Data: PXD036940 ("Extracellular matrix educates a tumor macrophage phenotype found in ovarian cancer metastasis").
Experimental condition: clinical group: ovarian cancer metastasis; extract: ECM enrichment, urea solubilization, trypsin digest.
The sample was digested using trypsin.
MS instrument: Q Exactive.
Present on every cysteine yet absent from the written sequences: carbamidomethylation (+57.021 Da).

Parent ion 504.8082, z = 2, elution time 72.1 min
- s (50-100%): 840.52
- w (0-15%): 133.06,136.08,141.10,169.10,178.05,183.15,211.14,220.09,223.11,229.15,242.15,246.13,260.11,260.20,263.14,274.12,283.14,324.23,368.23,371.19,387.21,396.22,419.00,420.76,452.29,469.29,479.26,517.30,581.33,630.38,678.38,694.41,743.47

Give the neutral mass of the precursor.
1007.602 Da, i.e. (m/z − 1.00728) × 2.

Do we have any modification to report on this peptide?
No.

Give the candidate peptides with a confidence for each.
APPLLQELK
Estimated confidence: secure

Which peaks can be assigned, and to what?
141.10 = a2, 169.10 = b2, 183.15 = internal PL-CO, 211.14 = internal PL, 242.15 = internal LQ, 260.20 = y2, 324.23 = internal PLL, 371.19 = internal LQE, 420.76 = y7 2+, 452.29 = internal PLLQ, 469.29 = y8 2+, 517.30 = y4, 581.33 = internal PLLQE, 630.38 = y5, 678.38 = internal PPLLQE, 694.41 = internal PLLQEL, 743.47 = y6, 840.52 = y7

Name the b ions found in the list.
b2.

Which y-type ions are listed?
y2, y4, y5, y6, y7 and y8.